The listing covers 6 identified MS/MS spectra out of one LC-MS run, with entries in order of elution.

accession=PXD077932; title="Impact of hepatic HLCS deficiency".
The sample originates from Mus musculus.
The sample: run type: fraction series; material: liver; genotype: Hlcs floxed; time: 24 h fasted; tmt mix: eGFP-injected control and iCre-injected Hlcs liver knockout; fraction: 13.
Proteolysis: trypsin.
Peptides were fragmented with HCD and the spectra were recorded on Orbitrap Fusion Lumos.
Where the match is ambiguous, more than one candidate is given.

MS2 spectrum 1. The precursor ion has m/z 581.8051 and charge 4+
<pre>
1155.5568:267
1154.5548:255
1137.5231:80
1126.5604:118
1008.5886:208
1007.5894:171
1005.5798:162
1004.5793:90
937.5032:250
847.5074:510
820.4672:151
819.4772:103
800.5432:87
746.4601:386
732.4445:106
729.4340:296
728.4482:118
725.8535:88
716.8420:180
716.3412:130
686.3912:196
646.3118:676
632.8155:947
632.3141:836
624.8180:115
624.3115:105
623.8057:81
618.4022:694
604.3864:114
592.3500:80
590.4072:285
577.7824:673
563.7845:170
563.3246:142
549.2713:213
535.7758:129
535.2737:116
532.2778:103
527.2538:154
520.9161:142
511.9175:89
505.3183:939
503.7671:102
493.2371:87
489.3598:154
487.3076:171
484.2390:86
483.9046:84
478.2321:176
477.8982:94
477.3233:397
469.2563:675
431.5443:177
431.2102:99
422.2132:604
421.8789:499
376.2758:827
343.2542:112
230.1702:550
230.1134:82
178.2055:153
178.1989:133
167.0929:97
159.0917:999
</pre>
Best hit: [TMT6plex]-RGHIEDC[Carbamidomethyl]GHWTQIEK[TMT6plex]
Probability: 0.99
PTMs: a TMT 6/10/11-plex tag on the N-terminus, carbamidomethylation on C7 and a TMT 6/10/11-plex tag on K15; Species: Mus musculus
Identified fragments: 159.0917 = Imm-W; 230.1134 = int(TQ); 230.1702 = intact tag; 376.2758 = y1; 431.2102 = b9^3; 469.2563 = b6^2; 487.3076 = y2-H2O; 493.2371 = b10^3; 505.3183 = y2; 549.2713 = b7^2; 563.3246 = b3-NH3; 577.7824 = b8^2; 618.4022 = y3; 646.3118 = b9^2; 728.4482 = y4-H2O; 729.4340 = y4-NH3; 746.4601 = y4; 847.5074 = y5; 937.5032 = b6; 1126.5604 = a8; 1137.5231 = b8-NH3; 1154.5548 = b8; 1155.5568 = b8 13C

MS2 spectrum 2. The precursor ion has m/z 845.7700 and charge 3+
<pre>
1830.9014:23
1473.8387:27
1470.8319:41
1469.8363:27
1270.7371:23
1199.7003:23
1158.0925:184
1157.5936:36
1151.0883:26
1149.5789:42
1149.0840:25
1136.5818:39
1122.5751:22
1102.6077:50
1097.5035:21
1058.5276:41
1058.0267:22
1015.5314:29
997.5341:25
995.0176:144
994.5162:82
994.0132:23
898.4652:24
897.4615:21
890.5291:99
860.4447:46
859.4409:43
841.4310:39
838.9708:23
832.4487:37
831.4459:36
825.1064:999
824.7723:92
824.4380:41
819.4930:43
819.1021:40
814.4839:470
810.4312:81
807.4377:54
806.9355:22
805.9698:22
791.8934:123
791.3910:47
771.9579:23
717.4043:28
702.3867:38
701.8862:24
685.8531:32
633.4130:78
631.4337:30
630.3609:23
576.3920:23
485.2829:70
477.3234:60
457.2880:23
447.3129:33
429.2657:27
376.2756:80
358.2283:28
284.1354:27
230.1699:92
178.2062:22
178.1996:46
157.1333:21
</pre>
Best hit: IASGRPYNPSM[Oxidation]SRPDAWGVTK[TMT6plex]
Probability: 0.85
Other contenders: none of these, 0.15
PTMs: oxidation on M11 and a TMT 6/10/11-plex tag on K21; Species: Mus musculus
Identified fragments: 157.1333 = a2; 230.1699 = intact tag; 376.2756 = y1; 457.2880 = a5; 477.3234 = y2; 485.2829 = b5; 576.3920 = y3; 633.4130 = y4; 819.4930 = y5; 824.4380 = parent-CH4SO^3; 824.7723 = parent-CH4SO^3 13C; 831.4459 = a8; 832.4487 = a8 13C; 841.4310 = b8-H2O; 859.4409 = b8; 860.4447 = b8 13C; 890.5291 = y6; 1102.6077 = y8

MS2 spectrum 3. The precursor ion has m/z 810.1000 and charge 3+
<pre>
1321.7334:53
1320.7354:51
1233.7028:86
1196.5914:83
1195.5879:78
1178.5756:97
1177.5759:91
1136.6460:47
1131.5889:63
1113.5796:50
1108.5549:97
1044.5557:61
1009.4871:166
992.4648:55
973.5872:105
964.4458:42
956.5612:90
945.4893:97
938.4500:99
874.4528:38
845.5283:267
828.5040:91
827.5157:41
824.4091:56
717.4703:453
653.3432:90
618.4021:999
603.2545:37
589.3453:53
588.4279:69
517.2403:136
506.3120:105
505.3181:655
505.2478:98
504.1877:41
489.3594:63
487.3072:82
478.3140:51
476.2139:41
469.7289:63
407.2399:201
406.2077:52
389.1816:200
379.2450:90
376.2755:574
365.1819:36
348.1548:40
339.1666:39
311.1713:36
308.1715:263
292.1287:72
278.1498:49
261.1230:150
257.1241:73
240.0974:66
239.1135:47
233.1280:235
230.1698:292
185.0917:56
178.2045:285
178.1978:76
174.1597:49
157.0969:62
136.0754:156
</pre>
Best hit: LGHVVM[Oxidation]GNNAVSPYQQVIEK[TMT6plex]
Probability: 0.99
PTMs: oxidation on M6 and a TMT 6/10/11-plex tag on K20; Species: Mus musculus
Identified fragments: 136.0754 = Imm-Y; 157.0969 = int(SP-CO); 185.0917 = int(SP); 230.1698 = intact tag; 233.1280 = int(PY-CO); 257.1241 = int(QQ); 261.1230 = int(PY); 292.1287 = int(YQ); 308.1715 = b3; 348.1548 = int(SPY); 376.2755 = y1; 379.2450 = a4; 389.1816 = int(PYQ); 407.2399 = b4; 469.7289 = b9^2; 476.2139 = int(SPYQ); 478.3140 = a5; 487.3072 = y2-H2O; 505.2478 = b10^2; 505.3181 = y2; 506.3120 = b5; 517.2403 = int(PYQQ); 589.3453 = b6-CH4SO; 618.4021 = y3; 653.3432 = b6; 717.4703 = y4; 824.4091 = b8; 827.5157 = y5-H2O; 828.5040 = y5-NH3; 845.5283 = y5; 874.4528 = b9-CH4SO; 938.4500 = b9; 945.4893 = b10-CH4SO; 956.5612 = y6-NH3; 973.5872 = y6; 992.4648 = b10-NH3; 1009.4871 = b10; 1044.5557 = b11-CH4SO; 1108.5549 = b11; 1131.5889 = b12-CH4SO; 1136.6460 = y7; 1177.5759 = b12-H2O; 1178.5756 = b12-H2O 13C; 1195.5879 = b12; 1196.5914 = b12 13C; 1233.7028 = y8; 1320.7354 = y9; 1321.7334 = y9 13C

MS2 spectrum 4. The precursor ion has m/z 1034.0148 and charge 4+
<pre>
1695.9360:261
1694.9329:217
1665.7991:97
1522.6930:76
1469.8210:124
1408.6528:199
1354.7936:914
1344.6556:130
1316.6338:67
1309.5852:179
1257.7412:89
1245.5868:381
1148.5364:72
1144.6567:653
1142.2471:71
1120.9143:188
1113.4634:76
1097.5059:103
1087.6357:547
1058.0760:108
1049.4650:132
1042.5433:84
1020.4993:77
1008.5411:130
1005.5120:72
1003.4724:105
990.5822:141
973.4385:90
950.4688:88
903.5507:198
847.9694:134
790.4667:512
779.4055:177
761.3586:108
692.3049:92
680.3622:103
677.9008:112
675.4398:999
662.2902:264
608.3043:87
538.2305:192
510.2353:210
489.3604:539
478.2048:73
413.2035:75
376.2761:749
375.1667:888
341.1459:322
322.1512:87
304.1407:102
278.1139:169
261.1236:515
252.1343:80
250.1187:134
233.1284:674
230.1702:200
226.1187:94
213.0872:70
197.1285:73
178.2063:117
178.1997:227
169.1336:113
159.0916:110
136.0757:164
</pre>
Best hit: ATPYNYPVPVRDDGNM[Oxidation]PDVPSHPQDPLGPSLDWLK[TMT6plex]
Probability: 0.85
Other contenders: none of these, 0.15
PTMs: oxidation on M16 and a TMT 6/10/11-plex tag on K35; Species: Mus musculus
Identified fragments: 136.0757 = Imm-Y; 159.0916 = Imm-W; 169.1336 = int(PV-CO); 197.1285 = int(PV); 213.0872 = int(PD); 226.1187 = int(PQ); 230.1702 = intact tag; 233.1284 = int(PY-CO); 250.1187 = int(YN-CO); 252.1343 = b3-H2O; 261.1236 = int(PY); 278.1139 = int(YN); 304.1407 = int(PSH-H2O); 322.1512 = int(PSH); 341.1459 = int(PQD); 375.1667 = int(PYN); 376.2761 = y1; 413.2035 = int(PSLD); 478.2048 = int(HPQD); 489.3604 = y2; 538.2305 = int(PYNY); 608.3043 = int(PQDPLG); 662.2902 = int(PSHPQD); 675.4398 = y3; 677.9008 = y10^2; 692.3049 = b6-H2O; 790.4667 = y4; 847.9694 = y13^2; 903.5507 = y5; 990.5822 = y6; 1008.5411 = y16^2; 1058.0760 = y17^2; 1087.6357 = y7; 1144.6567 = y8; 1257.7412 = y9; 1354.7936 = y10; 1469.8210 = y11; 1694.9329 = y13; 1695.9360 = y13 13C

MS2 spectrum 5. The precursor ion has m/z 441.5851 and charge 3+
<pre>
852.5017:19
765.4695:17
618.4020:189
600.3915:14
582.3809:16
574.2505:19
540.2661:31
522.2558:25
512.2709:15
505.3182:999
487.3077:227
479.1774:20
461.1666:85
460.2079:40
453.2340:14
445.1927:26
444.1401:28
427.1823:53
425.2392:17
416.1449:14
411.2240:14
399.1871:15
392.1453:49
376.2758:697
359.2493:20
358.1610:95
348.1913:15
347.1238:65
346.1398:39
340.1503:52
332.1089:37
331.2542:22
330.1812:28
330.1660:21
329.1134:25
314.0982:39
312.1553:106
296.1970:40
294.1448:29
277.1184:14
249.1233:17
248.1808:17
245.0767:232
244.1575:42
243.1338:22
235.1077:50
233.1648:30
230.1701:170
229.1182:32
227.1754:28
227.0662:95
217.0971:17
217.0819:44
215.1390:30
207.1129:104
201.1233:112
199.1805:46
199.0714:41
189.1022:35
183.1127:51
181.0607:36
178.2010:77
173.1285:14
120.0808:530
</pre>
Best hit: EDILSFLEK[TMT6plex]
Probability: 0.99
PTMs: a TMT 6/10/11-plex tag on K9; Species: Mus musculus
Identified fragments: 120.0808 = Imm-F; 173.1285 = int(LS-CO); 183.1127 = int(LS-H2O); 199.1805 = int(IL-CO); 201.1233 = int(LS); 207.1129 = int(SF-CO); 215.1390 = int(LE-CO); 217.0819 = a2; 217.0971 = int(SF-H2O); 227.0662 = b2-H2O; 227.1754 = int(IL); 229.1182 = int(DI); 230.1701 = intact tag; 235.1077 = int(SF); 243.1338 = int(LE); 244.1575 = y2-H2O^2; 245.0767 = b2; 330.1660 = a3; 330.1812 = int(LSF-H2O); 340.1503 = b3-H2O; 348.1913 = int(LSF); 358.1610 = b3; 359.2493 = y1-NH3; 376.2758 = y1; 453.2340 = b4-H2O; 487.3077 = y2-H2O; 505.3182 = y2; 540.2661 = b5-H2O; 600.3915 = y3-H2O; 618.4020 = y3; 765.4695 = y4; 852.5017 = y5

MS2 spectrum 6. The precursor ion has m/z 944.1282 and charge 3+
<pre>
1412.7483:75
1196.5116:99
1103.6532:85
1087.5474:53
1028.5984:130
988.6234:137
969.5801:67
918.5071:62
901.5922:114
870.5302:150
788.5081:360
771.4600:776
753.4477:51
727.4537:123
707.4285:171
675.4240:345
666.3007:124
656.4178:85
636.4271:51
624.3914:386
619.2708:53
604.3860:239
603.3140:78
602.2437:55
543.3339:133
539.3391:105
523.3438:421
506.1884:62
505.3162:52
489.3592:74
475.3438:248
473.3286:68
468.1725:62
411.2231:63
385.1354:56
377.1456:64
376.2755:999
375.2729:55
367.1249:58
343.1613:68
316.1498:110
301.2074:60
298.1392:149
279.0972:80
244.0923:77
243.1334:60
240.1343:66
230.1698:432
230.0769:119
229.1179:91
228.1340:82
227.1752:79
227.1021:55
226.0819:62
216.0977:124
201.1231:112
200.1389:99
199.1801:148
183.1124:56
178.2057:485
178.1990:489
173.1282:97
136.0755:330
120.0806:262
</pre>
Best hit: LIDNFEGEYDYVTNEGTVFTFK[TMT6plex]
Probability: 0.90
PTMs: a TMT 6/10/11-plex tag on K22; Species: Mus musculus
Identified fragments: 120.0806 = Imm-F; 136.0755 = Imm-Y; 199.1801 = a2; 227.1752 = b2; 230.1698 = intact tag; 343.1613 = int(IDN); 376.2755 = y1; 377.1456 = int(DNF); 506.1884 = int(DNFE); 523.3438 = y2; 603.3140 = b5; 624.3914 = y3; 753.4477 = y4-H2O; 771.4600 = y4; 870.5302 = y5; 1028.5984 = y7; 1196.5116 = b10